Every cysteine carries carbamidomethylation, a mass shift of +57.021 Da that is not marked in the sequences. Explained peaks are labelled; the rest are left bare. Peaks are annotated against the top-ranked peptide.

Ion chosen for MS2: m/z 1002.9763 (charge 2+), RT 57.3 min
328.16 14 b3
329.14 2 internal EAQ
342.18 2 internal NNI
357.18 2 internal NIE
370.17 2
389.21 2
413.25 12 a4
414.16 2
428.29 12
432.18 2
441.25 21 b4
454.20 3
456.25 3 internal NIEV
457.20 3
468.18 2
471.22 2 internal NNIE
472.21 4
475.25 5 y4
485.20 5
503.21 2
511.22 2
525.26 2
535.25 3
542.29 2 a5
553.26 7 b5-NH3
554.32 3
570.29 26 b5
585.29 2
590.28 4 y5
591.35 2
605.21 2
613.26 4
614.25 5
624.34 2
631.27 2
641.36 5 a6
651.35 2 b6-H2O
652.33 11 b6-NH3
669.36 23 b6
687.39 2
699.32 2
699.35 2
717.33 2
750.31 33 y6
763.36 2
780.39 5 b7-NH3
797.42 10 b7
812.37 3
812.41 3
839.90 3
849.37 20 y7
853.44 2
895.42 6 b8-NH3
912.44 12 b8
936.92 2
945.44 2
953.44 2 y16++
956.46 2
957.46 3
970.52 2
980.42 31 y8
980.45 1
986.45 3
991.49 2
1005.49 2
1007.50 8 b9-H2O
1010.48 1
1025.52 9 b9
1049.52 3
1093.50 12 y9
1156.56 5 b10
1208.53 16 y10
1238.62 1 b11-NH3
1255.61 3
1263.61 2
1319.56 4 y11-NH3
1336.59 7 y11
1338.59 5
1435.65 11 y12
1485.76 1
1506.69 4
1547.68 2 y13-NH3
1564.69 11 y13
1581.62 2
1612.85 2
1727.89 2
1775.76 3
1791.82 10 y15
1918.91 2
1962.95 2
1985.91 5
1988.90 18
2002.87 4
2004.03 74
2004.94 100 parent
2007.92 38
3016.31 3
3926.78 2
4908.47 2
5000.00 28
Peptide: VNNIEVQDIMVCDEAQK
ID confidence: 99%
Other contenders: none
Elemental formula: C82H137N23O31S2; Monoisotopic mass: 2003.9292 Da; Precursor error: +4.4 ppm; Share of listed intensity explained: 60%; Observed mass: 2003.938 Da

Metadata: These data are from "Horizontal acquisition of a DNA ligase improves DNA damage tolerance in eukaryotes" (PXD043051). The sample analysed here came from Adineta vaga. The sample: material: whole animal soluble protein extract. Proteins were digested with trypsin. What were the spectra measured on? timsTOF Pro.